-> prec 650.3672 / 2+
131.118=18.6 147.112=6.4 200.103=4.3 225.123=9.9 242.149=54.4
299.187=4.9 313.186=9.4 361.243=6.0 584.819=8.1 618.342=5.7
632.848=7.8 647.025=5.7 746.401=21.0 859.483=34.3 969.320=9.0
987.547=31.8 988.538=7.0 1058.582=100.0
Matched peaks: y1 (147.112), y3 (361.243), y5 (618.342), y6 (746.401), y7 (859.483), y8 (987.547), y9 (1058.582), b2 (242.149), b3 (313.186), y10-H2O^2+ (584.819), b2-NH3 (225.123), internal-QA (200.103)
Peptide call: LQAQIQQETIK, high
PTMs: none; Chemical formula: C56H98N16O19; Monoisotopic mass: 1298.7194 Da; Precursor mass error: +0.3 ppm; Explained intensity: 85%; Backbone bonds with an ion: 7 of 10; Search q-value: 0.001; Protein: ATP synthase subunit D (SS50377_16994, V6LFK1); Protein positions: 42-52; Neutral mass: 1298.720 Da; Order taken from the database: L1-Q2, Q7-E8, T9-I10

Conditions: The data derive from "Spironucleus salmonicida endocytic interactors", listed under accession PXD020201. Organism: Spironucleus salmonicida. Recorded for this sample: extract: native anti-HA co-immunoprecipitation eluate. The proteins had been digested by trypsin. Mass spectrometer used: Orbitrap Fusion Lumos.